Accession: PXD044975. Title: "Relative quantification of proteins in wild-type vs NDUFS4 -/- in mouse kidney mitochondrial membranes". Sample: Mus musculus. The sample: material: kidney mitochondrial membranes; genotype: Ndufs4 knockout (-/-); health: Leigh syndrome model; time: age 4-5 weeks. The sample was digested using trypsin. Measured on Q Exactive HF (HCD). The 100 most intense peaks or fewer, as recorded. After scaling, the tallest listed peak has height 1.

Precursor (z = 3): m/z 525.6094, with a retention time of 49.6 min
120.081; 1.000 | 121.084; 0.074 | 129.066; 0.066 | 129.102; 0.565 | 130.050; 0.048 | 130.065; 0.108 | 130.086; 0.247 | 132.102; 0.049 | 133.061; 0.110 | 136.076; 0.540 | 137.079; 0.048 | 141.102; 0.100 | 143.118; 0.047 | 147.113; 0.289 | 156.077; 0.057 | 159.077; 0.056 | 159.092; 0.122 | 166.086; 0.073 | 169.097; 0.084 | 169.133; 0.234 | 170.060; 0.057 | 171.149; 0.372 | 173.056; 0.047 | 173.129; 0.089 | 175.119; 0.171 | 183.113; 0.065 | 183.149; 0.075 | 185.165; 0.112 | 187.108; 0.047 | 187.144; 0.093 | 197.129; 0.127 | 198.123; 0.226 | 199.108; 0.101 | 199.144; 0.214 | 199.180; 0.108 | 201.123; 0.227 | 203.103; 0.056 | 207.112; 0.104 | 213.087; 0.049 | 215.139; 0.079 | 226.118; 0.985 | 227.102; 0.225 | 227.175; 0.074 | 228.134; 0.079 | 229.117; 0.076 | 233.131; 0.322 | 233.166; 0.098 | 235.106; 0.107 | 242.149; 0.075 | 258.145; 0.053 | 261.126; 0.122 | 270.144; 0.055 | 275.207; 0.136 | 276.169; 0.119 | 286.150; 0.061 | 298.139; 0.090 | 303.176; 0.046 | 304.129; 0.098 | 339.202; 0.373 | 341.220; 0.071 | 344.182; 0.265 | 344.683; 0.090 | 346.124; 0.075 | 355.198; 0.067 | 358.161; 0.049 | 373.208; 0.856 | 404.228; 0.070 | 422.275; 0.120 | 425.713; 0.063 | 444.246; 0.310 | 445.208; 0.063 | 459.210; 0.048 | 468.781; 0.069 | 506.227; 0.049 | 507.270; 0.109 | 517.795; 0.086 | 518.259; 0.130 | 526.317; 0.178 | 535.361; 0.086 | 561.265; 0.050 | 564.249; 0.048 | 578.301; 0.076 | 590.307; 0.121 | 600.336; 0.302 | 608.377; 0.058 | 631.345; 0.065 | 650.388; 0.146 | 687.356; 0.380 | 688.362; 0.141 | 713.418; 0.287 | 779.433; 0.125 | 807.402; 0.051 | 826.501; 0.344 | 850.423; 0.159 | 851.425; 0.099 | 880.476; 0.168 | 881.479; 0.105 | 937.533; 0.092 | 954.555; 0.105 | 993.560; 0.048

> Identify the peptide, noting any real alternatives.
1. M[Oxidation]LSSFLTEDLFKK [99%]

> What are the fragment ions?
{"120.081": "imm(F)", "121.084": "imm(F) isotope", "129.102": "y1-H2O", "130.086": "y1-NH3", "147.113": "y1", "197.129": "b2-CH4SO", "233.131": "a2", "261.126": "b2", "275.207": "y2", "422.275": "y3", "518.259": "b5-CH4SO", "535.361": "y4", "564.249": "b5-H2O", "631.345": "b6-CH4SO", "650.388": "y5", "779.433": "y6", "880.476": "y7", "881.479": "y7 isotope", "993.560": "y8"}

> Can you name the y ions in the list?
y1, y2, y3, y4, y5, y6, y7 and y8.

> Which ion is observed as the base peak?
The signal at m/z 120.081 corresponds to imm(F), namely the immonium ion of phenylalanine.